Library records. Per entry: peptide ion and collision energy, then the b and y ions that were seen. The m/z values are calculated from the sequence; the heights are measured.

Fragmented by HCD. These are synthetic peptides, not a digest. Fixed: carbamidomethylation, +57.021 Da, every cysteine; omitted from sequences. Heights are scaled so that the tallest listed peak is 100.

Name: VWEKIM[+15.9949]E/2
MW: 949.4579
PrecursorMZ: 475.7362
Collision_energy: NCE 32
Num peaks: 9
148.060 7 y1
286.155 24 b2
295.096 35 y2
408.180 36 y3
415.198 3 b3
426.202 9 y6^2
536.275 42 y4
665.317 100 y5
851.397 57 y6

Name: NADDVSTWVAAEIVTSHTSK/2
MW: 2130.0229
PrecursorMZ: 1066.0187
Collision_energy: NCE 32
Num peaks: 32
147.113 3 y1
186.087 34 b2
234.145 4 y2
301.114 9 b3
335.193 10 y3
416.141 75 b4
472.251 25 y4
515.210 30 b5
559.283 29 y5
602.242 10 b6
660.331 47 y6
703.289 6 b7
759.400 34 y7
765.402 2 y14^2
808.918 2 y15^2
858.452 3 y16^2
872.484 22 y8
889.369 8 b8
973.479 2 y18^2
988.437 5 b9
1001.526 26 y9
1059.474 2 b10
1072.563 46 y10
1130.511 2 b11
1143.600 100 y11
1242.669 62 y12
1259.554 2 b12
1428.748 38 y13
1529.796 20 y14
1616.828 39 y15
1715.896 4 y16
1830.923 2 y17

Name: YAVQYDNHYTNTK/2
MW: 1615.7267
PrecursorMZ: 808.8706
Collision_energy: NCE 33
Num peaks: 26
147.113 8 y1
235.108 100 b2
248.160 13 y2
334.176 18 b3
362.203 11 y3
439.212 2 y7^2
462.235 8 b4
463.251 20 y4
496.725 1 y8^2
578.257 9 y9^2
626.314 21 y5
642.286 11 y10^2
691.820 23 y11^2
727.339 10 y12^2
740.325 2 b6
763.373 13 y6
877.416 15 y7
991.427 7 b8
992.443 25 y8
1154.490 4 b9
1155.506 44 y9
1255.538 2 b10
1283.565 16 y10
1369.581 2 b11
1382.634 8 y11
1453.671 2 y12

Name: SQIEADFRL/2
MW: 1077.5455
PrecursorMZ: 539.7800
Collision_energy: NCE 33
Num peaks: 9
132.102 2 y1
216.098 100 b2
288.203 3 y2
329.182 8 b3
435.271 67 y3
550.298 11 y4
621.336 36 y5
750.378 86 y6
863.462 100 y7

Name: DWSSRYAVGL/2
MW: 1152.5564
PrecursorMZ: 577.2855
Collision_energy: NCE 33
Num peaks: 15
132.102 37 y1
189.123 62 y2
288.192 6 y3
302.114 21 b2
389.146 1 b3
398.175 2 b6^2
433.693 2 b7^2
632.279 10 b5
678.393 4 y6
765.425 17 y7
795.342 8 b6
852.457 100 y8
866.379 40 b7
965.448 34 b8
1022.469 14 b9

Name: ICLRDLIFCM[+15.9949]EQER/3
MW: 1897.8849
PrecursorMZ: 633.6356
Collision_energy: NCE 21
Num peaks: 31
175.119 5 y1
274.122 14 b2
304.162 6 y2
329.671 1 b5^2
354.653 6 y5^2
386.213 20 b6^2
387.206 5 b3
432.220 10 y3
434.668 33 y6^2
442.755 27 b7^2
508.202 100 y7^2
516.289 16 b8^2
561.263 15 y4
564.744 8 y8^2
596.304 11 b9^2
658.334 3 b5
669.822 6 b10^2
708.298 31 y5
734.343 5 b11^2
756.850 5 y11^2
771.418 41 b6
798.373 3 b12^2
813.392 37 y12^2
862.894 5 b13^2
868.329 52 y6
884.502 77 b7
893.408 33 y13^2
1015.397 56 y7
1031.571 23 b8
1128.481 3 y8
1191.601 3 b9

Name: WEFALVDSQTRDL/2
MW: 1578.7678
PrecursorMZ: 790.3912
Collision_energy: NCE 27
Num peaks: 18
247.129 3 y2
316.129 100 b2
403.230 8 y3
463.198 39 b3
504.278 21 y4
534.235 29 b4
632.336 12 y5
632.830 6 y11^2
647.319 21 b5
667.330 3 b11^2
719.368 39 y6
746.387 10 b6
834.395 86 y7
933.464 92 y8
1046.548 60 y9
1117.585 44 y10
1264.653 60 y11
1393.696 8 y12